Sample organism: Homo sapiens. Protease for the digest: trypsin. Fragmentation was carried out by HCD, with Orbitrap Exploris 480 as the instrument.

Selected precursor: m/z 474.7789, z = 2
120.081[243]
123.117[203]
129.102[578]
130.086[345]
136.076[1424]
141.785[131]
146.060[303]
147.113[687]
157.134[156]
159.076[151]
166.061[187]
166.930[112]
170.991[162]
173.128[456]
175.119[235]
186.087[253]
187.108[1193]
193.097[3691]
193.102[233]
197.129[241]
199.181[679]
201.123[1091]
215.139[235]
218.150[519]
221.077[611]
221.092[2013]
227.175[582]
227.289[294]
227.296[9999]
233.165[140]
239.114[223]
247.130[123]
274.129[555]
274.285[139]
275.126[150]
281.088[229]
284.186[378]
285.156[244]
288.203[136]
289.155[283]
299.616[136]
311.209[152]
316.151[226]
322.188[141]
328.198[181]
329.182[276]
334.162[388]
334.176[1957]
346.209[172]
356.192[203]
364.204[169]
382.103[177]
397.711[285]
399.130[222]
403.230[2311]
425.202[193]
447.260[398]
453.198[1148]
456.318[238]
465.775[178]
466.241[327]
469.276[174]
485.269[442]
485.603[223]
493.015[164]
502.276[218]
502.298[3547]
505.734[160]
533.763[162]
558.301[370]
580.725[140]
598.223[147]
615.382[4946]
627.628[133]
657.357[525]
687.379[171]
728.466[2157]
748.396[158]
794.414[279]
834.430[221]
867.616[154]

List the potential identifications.
- GYILVGQAK 99%

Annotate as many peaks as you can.
615.382 -> y6, 193.097 -> a2, 502.298 -> y5, 403.230 -> y4, 728.466 -> y7, 221.092 -> b2, 334.176 -> b3, 136.076 -> immonium Y, 201.123 -> y2-NH3, 147.113 -> y1, 199.181 -> internal IL-CO, 227.175 -> internal IL, 129.102 -> y1-H2O, 218.150 -> y2, 485.269 -> y5-NH3, 447.260 -> b4, 130.086 -> y1-NH3, 329.182 -> y3-NH3, 186.087 -> internal GQ, 285.156 -> internal VGQ, 356.192 -> internal VGQA, 328.198 -> y3-H2O, 465.775 -> precursor-H2O 2+, 346.209 -> y3